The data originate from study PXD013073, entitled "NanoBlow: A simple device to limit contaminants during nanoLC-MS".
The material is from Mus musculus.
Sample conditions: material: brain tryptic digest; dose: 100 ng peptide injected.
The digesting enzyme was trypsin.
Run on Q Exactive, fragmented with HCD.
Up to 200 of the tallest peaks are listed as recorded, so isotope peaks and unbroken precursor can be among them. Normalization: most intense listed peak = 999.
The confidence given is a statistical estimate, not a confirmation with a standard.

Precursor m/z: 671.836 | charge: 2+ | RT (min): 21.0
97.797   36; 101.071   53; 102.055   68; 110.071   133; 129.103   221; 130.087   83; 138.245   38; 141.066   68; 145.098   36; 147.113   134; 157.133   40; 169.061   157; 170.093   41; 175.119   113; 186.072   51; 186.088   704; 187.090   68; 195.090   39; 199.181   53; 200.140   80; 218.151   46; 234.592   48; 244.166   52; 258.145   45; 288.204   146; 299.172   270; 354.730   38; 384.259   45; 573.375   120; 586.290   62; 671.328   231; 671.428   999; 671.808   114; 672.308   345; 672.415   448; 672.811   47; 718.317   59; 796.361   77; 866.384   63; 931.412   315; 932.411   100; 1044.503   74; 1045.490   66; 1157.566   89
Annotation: immonium Q = 101.071 | immonium E = 102.055 | immonium H = 110.071 | y1-H2O = 129.103 | y1-NH3 = 130.087 | y1 = 147.113 | b2-NH3 = 169.061 | b2 = 186.088 | b2 iso1 = 187.090 | y3-NH3 = 258.145 | b3 = 299.172 | y6 = 586.290 | y9 = 931.412 | y9 iso1 = 932.411 | y10 = 1044.503 | y11 = 1157.566
Peptide candidates:
#1 GQLLSEESHSAGK (0.90)
Mods: none; Molecular formula: C55H91N17O22; Calculated mass: 1341.6525 Da; Bond coverage: 5 of 12; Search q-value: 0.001; Protein: Nesprin-1 (Syne1, Q6ZWR6); Residues: 2579-2591; Taxon: Mus musculus; Neutral mass: 1341.657 Da; Residues the ladder does not order: G1-Q2, S5-E7, S8-G12